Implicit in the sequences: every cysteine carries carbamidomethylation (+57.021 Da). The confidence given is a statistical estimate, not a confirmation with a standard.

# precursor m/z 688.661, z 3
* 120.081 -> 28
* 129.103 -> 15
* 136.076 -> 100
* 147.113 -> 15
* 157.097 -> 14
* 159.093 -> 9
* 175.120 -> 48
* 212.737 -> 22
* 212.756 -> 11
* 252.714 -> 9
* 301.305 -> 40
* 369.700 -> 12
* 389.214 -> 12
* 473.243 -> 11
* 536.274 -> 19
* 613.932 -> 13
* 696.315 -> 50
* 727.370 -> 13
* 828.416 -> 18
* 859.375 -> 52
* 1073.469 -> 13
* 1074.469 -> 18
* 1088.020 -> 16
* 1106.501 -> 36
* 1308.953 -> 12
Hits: {"GVRPSTETYDVYCFVDR": "firm"}
Chemical formula: C90H134N24O30S
Monoisotopic mass: 2062.9418 Da
Matched intensity: 69%
Bond coverage: 10 of 16
Protein match: Aggrecan core protein (ACAN, P16112)
Position in protein: 559-575
Organism: Homo sapiens
Measured neutral mass: 2062.961 Da
Peptide ends: one end was not made by the enzyme
Stretches of unproven order: G1-V2, R3-E7, V15-D16
Explained peaks: 136.076 = imm Y; 859.375 = y(6); 696.315 = y(5); 175.120 = y(1); 1106.501 = b(10); 120.081 = imm F; 536.274 = y(4); 828.416 = b(8); 129.103 = a(2); 157.097 = b(2); 727.370 = b(7); 1073.469 = y(8); 389.214 = y(3)

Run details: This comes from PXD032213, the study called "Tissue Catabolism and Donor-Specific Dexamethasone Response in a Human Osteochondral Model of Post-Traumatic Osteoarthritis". Organism of origin: Homo sapiens. Sample conditions: material: articular cartilage; clinical group: normal (Collins grade 0-1); treatment: no treatment; time: 21 days culture; medium: low-glucose phenol red-free DMEM. Proteins were proteolysed with trypsin. Recorded with HCD fragmentation (instrument: Q Exactive HF-X).